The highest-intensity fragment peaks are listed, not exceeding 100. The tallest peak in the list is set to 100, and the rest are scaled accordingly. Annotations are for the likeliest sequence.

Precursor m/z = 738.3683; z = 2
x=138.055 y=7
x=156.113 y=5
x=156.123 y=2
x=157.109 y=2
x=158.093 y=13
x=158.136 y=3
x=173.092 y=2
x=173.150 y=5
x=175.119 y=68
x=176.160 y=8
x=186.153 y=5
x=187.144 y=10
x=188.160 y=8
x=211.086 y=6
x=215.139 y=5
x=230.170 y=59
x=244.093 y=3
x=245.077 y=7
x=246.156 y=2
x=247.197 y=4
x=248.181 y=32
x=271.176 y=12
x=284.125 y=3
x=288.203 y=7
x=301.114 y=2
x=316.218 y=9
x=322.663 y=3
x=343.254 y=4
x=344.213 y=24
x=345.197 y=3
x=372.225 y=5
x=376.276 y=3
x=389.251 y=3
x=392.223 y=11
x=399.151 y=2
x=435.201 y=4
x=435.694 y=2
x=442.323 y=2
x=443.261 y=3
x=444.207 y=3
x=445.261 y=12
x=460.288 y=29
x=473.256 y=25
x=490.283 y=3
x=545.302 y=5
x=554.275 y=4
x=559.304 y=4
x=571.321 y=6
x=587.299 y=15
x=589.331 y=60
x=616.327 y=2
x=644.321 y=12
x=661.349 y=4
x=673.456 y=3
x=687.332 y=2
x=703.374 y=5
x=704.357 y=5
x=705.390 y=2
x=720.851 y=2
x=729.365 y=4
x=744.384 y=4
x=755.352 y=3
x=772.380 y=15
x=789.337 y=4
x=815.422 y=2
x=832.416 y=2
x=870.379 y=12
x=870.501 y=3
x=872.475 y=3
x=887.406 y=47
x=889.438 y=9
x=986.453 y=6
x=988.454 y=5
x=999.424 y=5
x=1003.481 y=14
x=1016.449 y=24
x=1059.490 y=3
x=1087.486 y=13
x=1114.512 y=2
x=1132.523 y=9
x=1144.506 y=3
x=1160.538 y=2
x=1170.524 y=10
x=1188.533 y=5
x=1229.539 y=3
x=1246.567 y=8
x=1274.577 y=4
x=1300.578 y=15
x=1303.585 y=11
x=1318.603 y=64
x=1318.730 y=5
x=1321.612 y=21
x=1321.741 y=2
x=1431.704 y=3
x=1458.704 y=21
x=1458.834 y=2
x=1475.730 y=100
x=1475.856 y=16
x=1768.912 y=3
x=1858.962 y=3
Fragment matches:
175.12	y1
288.20	y2
389.25	y3
460.29	y4
589.33	y5
704.36	y6
832.42	y7
889.44	y8
1003.48	y9
1132.52	y10
344.21	b1
473.26	b2
587.30	b3
644.32	b4
772.38	b5
887.41	b6
1016.45	b7
1087.49	b8
1188.53	b9
157.11	y1-H2O
158.09	y1-NH3
271.18	y2-NH3
372.23	y3-NH3
443.26	y4-NH3
571.32	y5-H2O
687.33	y6-NH3
986.45	y9-NH3
1114.51	y10-H2O
755.35	b5-NH3
870.38	b6-NH3
999.42	b7-NH3
1170.52	b9-H2O
316.22	a1
445.26	a2
559.30	a3
616.33	a4
744.38	a5
988.45	a7
1059.49	a8
1160.54	a9
729.37	parent-H2O++
1475.73	parent
173.09	int AT
187.14	int TL-CO
215.14	int TL
244.09	int EN
245.08	int DE
301.11	int ENG
230.17	whole tag
First choice: [TMT6plex]-NENGQDEATLR
How sure: 99%
Modifications: a TMT 6/10/11-plex tag on the N-terminus
Calculated mass: 1474.7215 Da
Mass error: +0.4 ppm
Matched intensity: 67%
Bonds covered: 10 of 10
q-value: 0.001
Precursor neutral mass: 1474.722 Da

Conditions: Conditions of this sample: organism: Eulimnogammarus cyaneus; material: whole body; mixed conditions: heat shock (24.6 °C, 24 h), control 6 °C before and after exposition, pooled reference. The protease used was trypsin. Which instrument? Q Exactive. Multiply charged fragments may be listed at their singly charged m/z, since the data were charge-deconvoluted.